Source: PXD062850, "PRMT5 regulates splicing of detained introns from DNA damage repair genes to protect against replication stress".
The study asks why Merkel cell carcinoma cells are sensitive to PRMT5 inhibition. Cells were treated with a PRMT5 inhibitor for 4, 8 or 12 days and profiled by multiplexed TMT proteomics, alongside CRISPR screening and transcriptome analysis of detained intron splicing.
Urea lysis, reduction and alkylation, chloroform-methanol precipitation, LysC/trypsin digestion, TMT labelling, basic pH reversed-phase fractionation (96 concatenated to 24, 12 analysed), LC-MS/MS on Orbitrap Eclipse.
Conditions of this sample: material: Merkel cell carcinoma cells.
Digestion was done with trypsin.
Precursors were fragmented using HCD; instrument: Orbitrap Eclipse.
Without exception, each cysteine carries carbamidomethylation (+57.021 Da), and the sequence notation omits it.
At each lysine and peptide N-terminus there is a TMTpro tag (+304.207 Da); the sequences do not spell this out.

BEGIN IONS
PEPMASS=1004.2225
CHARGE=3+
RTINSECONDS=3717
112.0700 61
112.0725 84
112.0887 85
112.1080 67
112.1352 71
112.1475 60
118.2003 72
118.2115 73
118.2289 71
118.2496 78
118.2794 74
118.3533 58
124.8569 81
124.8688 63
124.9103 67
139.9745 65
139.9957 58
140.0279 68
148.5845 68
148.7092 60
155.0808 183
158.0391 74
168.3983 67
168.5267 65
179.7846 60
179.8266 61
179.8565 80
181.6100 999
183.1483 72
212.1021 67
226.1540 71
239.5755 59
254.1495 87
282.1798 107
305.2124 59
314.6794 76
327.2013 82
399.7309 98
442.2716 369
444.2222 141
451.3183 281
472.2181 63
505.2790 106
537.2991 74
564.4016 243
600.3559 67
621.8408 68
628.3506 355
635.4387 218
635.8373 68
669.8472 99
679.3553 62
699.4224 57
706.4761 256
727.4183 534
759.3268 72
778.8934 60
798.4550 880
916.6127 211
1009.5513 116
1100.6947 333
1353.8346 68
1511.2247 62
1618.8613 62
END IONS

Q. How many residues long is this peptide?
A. A total of 24 residues.

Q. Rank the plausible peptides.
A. HWVAPGGPYSAETPGVPSPIAALK - almost certain

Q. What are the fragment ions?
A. internal PG = 155.0808 | internal PGG = 212.1021 | internal PGV = 254.1495 | internal PIA = 282.1798 | whole tag = 305.2124 | b_2(2+) = 314.6794 | b_4(2+) = 399.7309 | b_1 = 442.2716 | y_1 = 451.3183 | internal PGGPY = 472.2181 | b_7(2+) = 505.2790 | internal PSPIAA = 537.2991 | y_2 = 564.4016 | a_2 = 600.3559 | b_2 = 628.3506 | y_3 = 635.4387 | b_10-H2O(2+) = 669.8472 | a_3 = 699.4224 | y_4 = 706.4761 | b_3 = 727.4183 | b_12(2+) = 778.8934 | b_4 = 798.4550 | y_6 = 916.6127 | b_7 = 1009.5513 | y_8 = 1100.6947 | y_11 = 1353.8346

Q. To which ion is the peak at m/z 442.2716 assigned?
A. m/z: 442.2716 | Ion: b_1 | Description: the first residue (H), charge 1+